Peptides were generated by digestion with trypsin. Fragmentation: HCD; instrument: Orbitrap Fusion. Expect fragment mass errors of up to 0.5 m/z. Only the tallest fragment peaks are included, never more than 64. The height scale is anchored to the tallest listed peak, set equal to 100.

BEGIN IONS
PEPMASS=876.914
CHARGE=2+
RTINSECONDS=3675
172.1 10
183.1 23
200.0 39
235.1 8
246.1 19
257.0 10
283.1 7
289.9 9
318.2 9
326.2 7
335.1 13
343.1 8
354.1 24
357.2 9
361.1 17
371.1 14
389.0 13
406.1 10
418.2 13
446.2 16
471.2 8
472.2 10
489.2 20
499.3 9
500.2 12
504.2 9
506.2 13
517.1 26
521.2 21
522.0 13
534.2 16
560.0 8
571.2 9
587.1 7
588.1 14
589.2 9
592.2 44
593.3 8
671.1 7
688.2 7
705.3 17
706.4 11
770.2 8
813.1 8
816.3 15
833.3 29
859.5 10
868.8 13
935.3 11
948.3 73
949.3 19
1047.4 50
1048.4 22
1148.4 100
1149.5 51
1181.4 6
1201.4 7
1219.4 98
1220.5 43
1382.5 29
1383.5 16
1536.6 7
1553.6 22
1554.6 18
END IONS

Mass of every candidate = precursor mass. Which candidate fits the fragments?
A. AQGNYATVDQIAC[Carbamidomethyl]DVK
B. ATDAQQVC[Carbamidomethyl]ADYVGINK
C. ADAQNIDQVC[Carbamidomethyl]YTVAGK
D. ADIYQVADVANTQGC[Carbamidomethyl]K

AQGNYATVDQIAC[Carbamidomethyl]DVK, candidate A. Matched b and y ions by option: 17 for A, 0 for B, 2 for C and 1 for D.

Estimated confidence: 99%
Interpreted peaks: 246.1: y2, 361.1: y3, 521.2: y4, 592.2: y5, 705.3: y6, 833.3: y7, 948.3: y8, 1047.4: y9, 1148.4: y10, 1219.4: y11, 1382.5: y12, 1553.6: y14, 200.0: b2, 257.0: b3, 371.1: b4, 534.2: b5, 504.2: y4-NH3, 816.3: y7-NH3, 1201.4: y11-H2O, 1536.6: y14-NH3, 183.1: b2-NH3, 354.1: b4-NH3, 517.1: b5-NH3, 587.1: b6-H2O, 588.1: b6-NH3, 172.1: a2, 506.2: a5, 343.1: a4 or y3-H2O, 593.3: y5 iso1, 949.3: y8 iso1, 1149.5: y10 iso1, 1220.5: y11 iso1, 1383.5: y12 iso1, 1554.6: y14 iso1